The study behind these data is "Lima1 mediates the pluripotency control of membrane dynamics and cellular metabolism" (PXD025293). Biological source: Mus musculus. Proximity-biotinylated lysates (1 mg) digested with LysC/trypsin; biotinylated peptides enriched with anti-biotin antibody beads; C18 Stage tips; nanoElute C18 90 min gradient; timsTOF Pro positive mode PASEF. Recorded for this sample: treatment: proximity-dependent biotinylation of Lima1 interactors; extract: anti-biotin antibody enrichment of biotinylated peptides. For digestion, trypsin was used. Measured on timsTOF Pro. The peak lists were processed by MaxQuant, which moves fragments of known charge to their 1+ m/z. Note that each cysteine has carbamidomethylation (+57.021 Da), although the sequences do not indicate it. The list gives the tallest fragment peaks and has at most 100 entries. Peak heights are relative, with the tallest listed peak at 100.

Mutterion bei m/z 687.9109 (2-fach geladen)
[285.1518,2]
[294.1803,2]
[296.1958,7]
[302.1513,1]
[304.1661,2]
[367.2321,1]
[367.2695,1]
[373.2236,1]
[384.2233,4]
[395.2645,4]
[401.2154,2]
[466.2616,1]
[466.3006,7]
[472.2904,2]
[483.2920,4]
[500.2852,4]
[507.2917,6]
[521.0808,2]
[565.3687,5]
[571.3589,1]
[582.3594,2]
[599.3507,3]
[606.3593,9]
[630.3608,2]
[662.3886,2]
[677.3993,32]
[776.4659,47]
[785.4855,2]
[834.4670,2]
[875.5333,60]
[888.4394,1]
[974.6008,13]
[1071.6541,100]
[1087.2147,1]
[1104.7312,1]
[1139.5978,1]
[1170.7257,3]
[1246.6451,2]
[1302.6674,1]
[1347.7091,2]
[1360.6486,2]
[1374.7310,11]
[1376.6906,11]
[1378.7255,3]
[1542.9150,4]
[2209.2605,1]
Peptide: FGVPVVVAVNVFK
How sure: confident
Alternative assignments: none close
Modified residues: none
Formula: C68H107N15O15
Theoretical neutral mass: 1373.8071 Da
Matched intensity: 83%
Source protein: C-1-tetrahydrofolate synthase, cytoplasmic (Mthfd1, Q922D8)
Precursor neutral mass: 1373.807 Da
Termini: one end was not made by the enzyme
Annotation: 294.1803 [y_2], 507.2917 [y_4], 606.3593 [y_5], 677.3993 [y_6], 776.4659 [y_7], 875.5333 [y_8], 974.6008 [y_9], 1071.6541 [y_10], 1170.7257 [y_11], 304.1661 [b_3], 401.2154 [b_4], 500.2852 [b_5], 599.3507 [b_6], 373.2236 [a_4], 472.2904 [a_5], 571.3589 [a_6], 296.1958 [internal-VPV], 384.2233 [internal-VAVN], 395.2645 [internal-VPVV], 466.3006 [internal-PVVVA], 565.3687 [internal-PVVVAV]